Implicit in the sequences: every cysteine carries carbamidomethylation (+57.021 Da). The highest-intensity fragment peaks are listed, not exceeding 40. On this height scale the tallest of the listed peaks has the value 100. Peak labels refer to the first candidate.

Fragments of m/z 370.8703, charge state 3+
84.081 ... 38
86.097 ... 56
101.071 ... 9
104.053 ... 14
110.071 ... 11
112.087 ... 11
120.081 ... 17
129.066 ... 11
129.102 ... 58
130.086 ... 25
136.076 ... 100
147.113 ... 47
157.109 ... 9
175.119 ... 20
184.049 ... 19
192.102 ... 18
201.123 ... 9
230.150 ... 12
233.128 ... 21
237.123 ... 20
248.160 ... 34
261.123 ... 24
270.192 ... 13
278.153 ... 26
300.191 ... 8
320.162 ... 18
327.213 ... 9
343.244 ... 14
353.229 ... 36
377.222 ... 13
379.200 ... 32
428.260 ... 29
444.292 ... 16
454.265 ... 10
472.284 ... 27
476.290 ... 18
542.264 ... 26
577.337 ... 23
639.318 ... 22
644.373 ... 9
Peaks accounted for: 84.081 is immonium K-NH3 | 86.097 is immonium L/I | 104.053 is immonium M | 112.087 is immonium R-NH3 | 129.102 is y1-H2O | 130.086 is y1-NH3 | 136.076 is immonium Y | 147.113 is y1 | 230.150 is y2-H2O | 233.128 is PY-CO internal | 248.160 is y2 | 261.123 is PY internal | 270.192 is b2 | 320.162 is y5 2+ | 343.244 is a3 | 353.229 is b3-H2O | 379.200 is y3 | 444.292 is a4 | 472.284 is b4 | 542.264 is y4 | 639.318 is y5
Proposed sequence: RITTPYMTK, probability 0.99
Modifications: none | Bonds covered: 6 of 8 | Species: Homo sapiens | Observed mass: 1109.589 Da

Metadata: Sample source (organism): Homo sapiens. Sample details: material: high-grade serous ovarian tumour tissue; clinical group: high-grade serous ovarian cancer. Protein digestion was performed with trypsin. Precursor fragmentation: HCD.